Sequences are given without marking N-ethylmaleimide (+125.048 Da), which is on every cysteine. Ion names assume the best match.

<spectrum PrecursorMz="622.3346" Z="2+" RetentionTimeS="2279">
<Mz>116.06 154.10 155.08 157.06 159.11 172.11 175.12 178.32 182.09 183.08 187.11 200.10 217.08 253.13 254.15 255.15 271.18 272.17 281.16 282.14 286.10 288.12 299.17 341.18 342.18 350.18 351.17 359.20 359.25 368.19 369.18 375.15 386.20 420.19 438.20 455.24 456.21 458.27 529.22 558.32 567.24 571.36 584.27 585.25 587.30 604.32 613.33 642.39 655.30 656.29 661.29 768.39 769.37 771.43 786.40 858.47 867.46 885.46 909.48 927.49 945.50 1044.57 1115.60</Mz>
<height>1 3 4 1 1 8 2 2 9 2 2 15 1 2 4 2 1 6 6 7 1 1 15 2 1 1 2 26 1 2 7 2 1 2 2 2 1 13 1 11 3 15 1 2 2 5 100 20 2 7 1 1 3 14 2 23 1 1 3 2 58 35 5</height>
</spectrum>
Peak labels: 175.12 [y1 +R], 272.17 [y2 +P], 359.20 [y3 +S], 458.27 [y4 +V], 571.36 [y5 +L], 642.39 [y6 +A], 771.43 [y7 +E], 858.47 [y8 +S], 945.50 [y9 +S], 1044.57 [y10 +V], 1115.60 [y11 +A], 200.10 [b2 +QA], 299.17 [b3 +V], 386.20 [b4 +S], 786.40 [b8], 885.46 [b9 +V], 255.15 [y2-NH3], 342.18 [y3-NH3], 927.49 [y9-H2O], 182.09 [b2-H2O], 183.08 [b2-NH3], 281.16 [b3-H2O], 282.14 [b3-NH3], 368.19 [b4-H2O], 369.18 [b4-NH3], 456.21 [b5-NH3], 584.27 [b6-H2O], 585.25 [b6-NH3], 655.30 [b7-H2O], 656.29 [b7-NH3], 768.39 [b8-H2O], 769.37 [b8-NH3], 867.46 [b9-H2O], 172.11 [a2], 271.18 [a3], 613.33 [prec-H2O 2+], 159.11 [internal VS-CO], 187.11 [internal VS], 217.08 [internal SE], 288.12 [internal SEA], 375.15 [internal SSEA]
Top hit: QAVSSEALVSPR 99%
Elemental formula: C52H90N16O19
Calculated monoisotopic mass: 1242.6568 Da
Intensity explained: 88%
Cleavages seen: 11 of 11
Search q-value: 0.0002
Order not shown by the fragments: none

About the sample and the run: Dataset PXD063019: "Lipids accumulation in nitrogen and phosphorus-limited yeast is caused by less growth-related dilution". The study's record names Yarrowia lipolytica and Rhodotorula toruloides. Digest: trypsin. The fragmentation method was HCD.